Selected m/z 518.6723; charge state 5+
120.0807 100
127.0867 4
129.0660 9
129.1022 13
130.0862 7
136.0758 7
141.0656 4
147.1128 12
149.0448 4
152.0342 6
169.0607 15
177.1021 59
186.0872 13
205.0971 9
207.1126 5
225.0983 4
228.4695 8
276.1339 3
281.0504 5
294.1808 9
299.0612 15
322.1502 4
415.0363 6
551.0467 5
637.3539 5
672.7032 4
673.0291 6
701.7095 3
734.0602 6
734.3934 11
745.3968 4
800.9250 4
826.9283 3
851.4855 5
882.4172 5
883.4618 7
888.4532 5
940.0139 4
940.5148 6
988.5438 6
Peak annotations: F immonium at 120.0807, y1-H2O+ at 129.1022, y1-NH3+ at 130.0862, Y immonium at 136.0758, y1+ at 147.1128, a2+ at 177.1021, GQ internal at 186.0872, b2+ at 205.0971, SH internal at 225.0983, y2+ at 294.1808, PSH internal at 322.1502, y5+ at 637.3539, y16+++ at 672.7032, y17+++ at 701.7095, y18+++ at 734.0602, y18+++ M+1 at 734.3934, y12++ at 745.3968, y13++ at 826.9283, y7+ at 851.4855, y15++ at 940.0139, y15++ M+1 at 940.5148, y8+ at 988.5438
Interpretation: GFGQPSHLLYHQHVHTLETLFK
Confidence in the match: 99%
Chemical formula: C121H177N33O31 | Precursor error: -1.4 ppm

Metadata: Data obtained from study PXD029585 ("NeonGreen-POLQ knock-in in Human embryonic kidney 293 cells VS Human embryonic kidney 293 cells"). This sample is of Homo sapiens origin. Recorded for this sample: strain: HEK-293T; material: nuclear extract; extract: mNeonGreen-Trap immunoprecipitation. Protease for the digest: trypsin. Instrument: Orbitrap Exploris 480 (fragmentation by HCD).